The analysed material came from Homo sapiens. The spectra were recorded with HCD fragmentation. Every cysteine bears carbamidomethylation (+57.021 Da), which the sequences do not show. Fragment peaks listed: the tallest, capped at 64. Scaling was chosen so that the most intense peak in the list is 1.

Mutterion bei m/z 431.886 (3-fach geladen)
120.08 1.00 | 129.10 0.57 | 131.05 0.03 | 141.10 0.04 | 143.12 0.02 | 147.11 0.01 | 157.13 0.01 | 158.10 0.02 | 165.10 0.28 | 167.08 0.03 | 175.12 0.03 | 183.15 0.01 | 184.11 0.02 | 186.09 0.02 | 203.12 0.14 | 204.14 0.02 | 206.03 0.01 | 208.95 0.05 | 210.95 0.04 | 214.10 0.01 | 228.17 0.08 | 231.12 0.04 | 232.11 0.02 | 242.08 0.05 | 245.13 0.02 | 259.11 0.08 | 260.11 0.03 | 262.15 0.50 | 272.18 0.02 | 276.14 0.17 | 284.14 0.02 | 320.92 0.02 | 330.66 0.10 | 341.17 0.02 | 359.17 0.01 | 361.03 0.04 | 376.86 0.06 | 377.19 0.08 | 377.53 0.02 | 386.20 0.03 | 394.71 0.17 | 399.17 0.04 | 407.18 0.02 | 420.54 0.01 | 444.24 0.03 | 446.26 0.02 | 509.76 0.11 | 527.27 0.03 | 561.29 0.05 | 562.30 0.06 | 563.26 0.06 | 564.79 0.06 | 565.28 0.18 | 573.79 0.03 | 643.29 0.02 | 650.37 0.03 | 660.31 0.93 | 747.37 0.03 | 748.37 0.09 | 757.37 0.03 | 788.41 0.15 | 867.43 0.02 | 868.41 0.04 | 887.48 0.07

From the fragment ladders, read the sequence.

Precursor (3+) at m/z 431.886: neutral mass 1292.636 Da.

Start at 19.018 (water plus a proton) and follow the y series from the C-terminus:
y1 175.12: +156.10 = R
y2 262.15: +87.03 = S
y4 563.26: +301.11 = a gap that could be D + W
y5 660.31: +97.05 = P
y6 788.41: +128.10 = K
y7 887.48: +99.07 = V
MH+ - last y ion: 406.16 = a gap, not read here

From a start of one proton (1.007), the b ions read from the N-terminal end:
b2 276.14: +275.13 = a gap that could be F + Q, or K + M(+15.99)
b3 407.18: +131.04 = M

Together the steps give (275.13 Da)MVKP(301.11 Da)SR, with each open stretch written as its mass.

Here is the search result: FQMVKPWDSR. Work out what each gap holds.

275.13 Da is FQ, whose residues add up to 275.127.
301.11 Da is WD, whose residues add up to 301.106.
Whole peptide: calculated 1292.634 Da, measured 1292.636.

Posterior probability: 99%
Matched peaks: Imm-F at 120.08, y5 at 660.31, y2 at 262.15, y9-NH3 2+ at 565.28, y6 2+ at 394.71, b2 at 276.14, y6 at 788.41, internal MV-CO at 203.12, y8 2+ at 509.76, y5 2+ at 330.66, internal VK at 228.17, b2-NH3 at 259.11, y7 at 887.48, y9-H2O 2+ at 564.79, y4 at 563.26, internal MV at 231.12, internal PWD at 399.17, y1 at 175.12, internal KPWD at 527.27, internal QM at 260.11, y6-NH3 2+ at 386.20, y9 2+ at 573.79, y7 2+ at 444.24, y5-NH3 at 643.29, internal QM-CO at 232.11, internal PW at 284.14, y2-NH3 at 245.13, b3 at 407.18, internal QMV at 359.17